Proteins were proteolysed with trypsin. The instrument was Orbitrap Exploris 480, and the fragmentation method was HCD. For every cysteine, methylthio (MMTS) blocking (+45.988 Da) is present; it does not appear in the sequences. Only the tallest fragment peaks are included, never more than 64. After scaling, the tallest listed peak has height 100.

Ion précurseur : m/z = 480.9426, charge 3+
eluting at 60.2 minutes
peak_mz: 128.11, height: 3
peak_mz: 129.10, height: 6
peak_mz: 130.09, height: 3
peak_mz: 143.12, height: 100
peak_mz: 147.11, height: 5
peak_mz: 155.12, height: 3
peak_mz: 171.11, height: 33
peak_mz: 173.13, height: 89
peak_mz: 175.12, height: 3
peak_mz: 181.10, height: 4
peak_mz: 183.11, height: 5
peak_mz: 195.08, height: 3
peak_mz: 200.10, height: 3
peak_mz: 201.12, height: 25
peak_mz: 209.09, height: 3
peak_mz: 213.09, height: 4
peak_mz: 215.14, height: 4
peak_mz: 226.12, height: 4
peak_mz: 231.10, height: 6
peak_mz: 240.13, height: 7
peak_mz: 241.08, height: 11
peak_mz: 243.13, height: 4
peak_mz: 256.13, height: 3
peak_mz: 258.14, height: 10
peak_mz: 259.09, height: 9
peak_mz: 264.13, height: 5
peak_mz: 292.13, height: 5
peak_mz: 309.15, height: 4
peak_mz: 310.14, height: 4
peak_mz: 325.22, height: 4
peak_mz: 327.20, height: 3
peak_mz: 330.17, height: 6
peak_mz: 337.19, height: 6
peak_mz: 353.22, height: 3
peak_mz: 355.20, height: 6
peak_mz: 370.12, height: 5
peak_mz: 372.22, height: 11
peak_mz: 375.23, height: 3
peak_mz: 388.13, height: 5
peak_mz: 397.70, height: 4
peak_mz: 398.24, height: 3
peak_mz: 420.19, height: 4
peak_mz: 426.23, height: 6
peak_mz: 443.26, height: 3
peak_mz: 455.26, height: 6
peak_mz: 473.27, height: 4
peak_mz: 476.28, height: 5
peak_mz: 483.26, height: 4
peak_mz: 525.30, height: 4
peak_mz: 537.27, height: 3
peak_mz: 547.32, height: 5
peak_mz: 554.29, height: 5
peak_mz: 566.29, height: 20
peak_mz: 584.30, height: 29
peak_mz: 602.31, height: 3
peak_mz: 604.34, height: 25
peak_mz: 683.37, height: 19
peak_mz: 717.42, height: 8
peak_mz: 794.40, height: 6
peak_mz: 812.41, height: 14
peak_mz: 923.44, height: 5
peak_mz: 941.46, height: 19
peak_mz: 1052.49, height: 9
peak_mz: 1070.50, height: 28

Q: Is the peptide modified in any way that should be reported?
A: No modifications to list.

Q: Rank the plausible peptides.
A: VAPTGVAQIGATTVR (confident, 99%)

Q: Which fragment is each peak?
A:
143.12  a2+
171.11  b2+
175.12  y1+
240.13  internal TGV-H2O
256.13  internal PTG
258.14  internal TGV
355.20  internal PTGV
375.23  y3+
398.24  a5+
426.23  b5+
476.28  y4+
525.30  b6+
547.32  y5+
554.29  internal PTGVAQ
604.34  y6+
717.42  y7+

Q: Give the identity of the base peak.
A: m/z 143.12 is a2+: the first 2 residues (VA), charge 1+, minus CO.